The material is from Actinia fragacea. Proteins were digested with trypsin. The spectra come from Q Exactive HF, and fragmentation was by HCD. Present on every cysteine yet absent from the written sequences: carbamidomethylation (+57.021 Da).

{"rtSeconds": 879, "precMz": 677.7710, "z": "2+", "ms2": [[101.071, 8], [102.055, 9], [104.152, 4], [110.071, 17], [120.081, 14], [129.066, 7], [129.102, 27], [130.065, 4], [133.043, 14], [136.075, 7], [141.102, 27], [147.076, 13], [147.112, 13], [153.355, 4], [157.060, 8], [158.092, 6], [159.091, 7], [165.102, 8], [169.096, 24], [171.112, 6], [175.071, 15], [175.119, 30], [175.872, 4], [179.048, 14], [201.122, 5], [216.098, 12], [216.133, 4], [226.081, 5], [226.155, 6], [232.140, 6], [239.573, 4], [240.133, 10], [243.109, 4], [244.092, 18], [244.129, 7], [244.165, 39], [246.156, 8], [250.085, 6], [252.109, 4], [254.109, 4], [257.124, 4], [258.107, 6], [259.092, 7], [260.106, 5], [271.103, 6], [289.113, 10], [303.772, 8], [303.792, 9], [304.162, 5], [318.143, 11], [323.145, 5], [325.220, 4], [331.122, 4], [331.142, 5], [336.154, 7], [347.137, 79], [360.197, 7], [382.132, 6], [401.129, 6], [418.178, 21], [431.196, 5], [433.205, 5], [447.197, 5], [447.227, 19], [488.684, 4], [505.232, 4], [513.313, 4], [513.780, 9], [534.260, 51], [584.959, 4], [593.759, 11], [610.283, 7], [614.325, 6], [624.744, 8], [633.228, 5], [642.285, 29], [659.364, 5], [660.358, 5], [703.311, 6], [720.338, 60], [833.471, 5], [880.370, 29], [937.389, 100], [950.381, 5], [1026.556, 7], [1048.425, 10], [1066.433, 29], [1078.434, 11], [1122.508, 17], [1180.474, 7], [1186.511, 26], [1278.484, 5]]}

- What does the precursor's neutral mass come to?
  Using (m/z − 1.00728) × 2, the mass is 1353.527 Da.

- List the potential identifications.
  SSNEGCWSSNAR (confidence 99%)

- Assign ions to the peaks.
  937.389 = y8+; 720.338 = y6+; 534.260 = y5+; 175.119 = y1+; 880.370 = y7+; 1066.433 = y9+; 447.227 = y4+; 175.071 = b2+; 133.043 = imm. C(cam); 147.076 = a2+; 289.113 = b3+; 1048.425 = y9-H2O+; 102.055 = imm. E; 246.156 = y2+; 157.060 = b2-H2O+; 159.091 = imm. W; 1180.474 = y10+; 360.197 = y3+; 158.092 = y1-NH3+; 271.103 = b3-H2O+; 703.311 = y6-NH3+; 401.129 = b4-NH3+; 331.122 = int(SNE)

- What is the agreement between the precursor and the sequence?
  The m/z calculates to 677.7757, so the error is -6.9 ppm.

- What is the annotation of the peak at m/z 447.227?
  That peak, m/z 447.227, is y4+: the last 4 residues (SNAR), charge 1+.

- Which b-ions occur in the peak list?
  b2 and b3.

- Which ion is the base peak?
  m/z 937.389 is labelled y8+, which refers to the last 8 residues (GCWSSNAR), charge 1+.